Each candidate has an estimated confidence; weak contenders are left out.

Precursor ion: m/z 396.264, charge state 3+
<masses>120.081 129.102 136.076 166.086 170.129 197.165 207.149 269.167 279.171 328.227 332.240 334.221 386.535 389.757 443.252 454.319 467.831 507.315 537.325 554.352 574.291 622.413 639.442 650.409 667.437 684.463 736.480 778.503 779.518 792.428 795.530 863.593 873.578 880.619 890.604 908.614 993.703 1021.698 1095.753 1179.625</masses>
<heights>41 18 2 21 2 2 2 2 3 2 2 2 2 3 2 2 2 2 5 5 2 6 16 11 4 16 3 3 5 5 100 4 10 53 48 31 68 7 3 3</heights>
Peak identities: 166.09 y(1) +F, 279.17 y(2) +L, 554.35 b(4), 667.44 b(5) +I, 334.22 b(5)++, 795.53 b(6) +K, 908.61 b(7) +L, 1021.70 b(8) +L, 537.33 b(4)-NH3, 269.17 b(4)-NH3++, 650.41 b(5)-NH3, 778.50 b(6)-NH3, 389.76 b(6)-NH3++, 890.60 b(7)-H2O, 639.44 a(5), 880.62 a(7), 993.70 a(8), 120.08 immonium F
First choice: RRIQIKLLF (confident, 99%)
Calculated monoisotopic mass: 1185.7710 Da; Explained intensity: 81%; Backbone bonds with an ion: 5 of 8; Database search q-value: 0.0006; Protein match: Structural maintenance of chromosomes flexible hinge domain-containing protein 1 (SMCHD1, A6NHR9); Position in protein: 163-171; Species: Homo sapiens; Precursor neutral mass: 1185.770 Da; Residues whose order the peaks leave open: R1-Q4

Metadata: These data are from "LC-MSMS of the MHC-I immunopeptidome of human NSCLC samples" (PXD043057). The sample was sourced from Homo sapiens. Recorded for this sample: material: lung tumor tissue; clinical group: non-small cell lung carcinoma; extract: MHC class I immunoprecipitation (W6/32), eluted peptides. The samples were not digested with a protease. Instrument = orbitrap.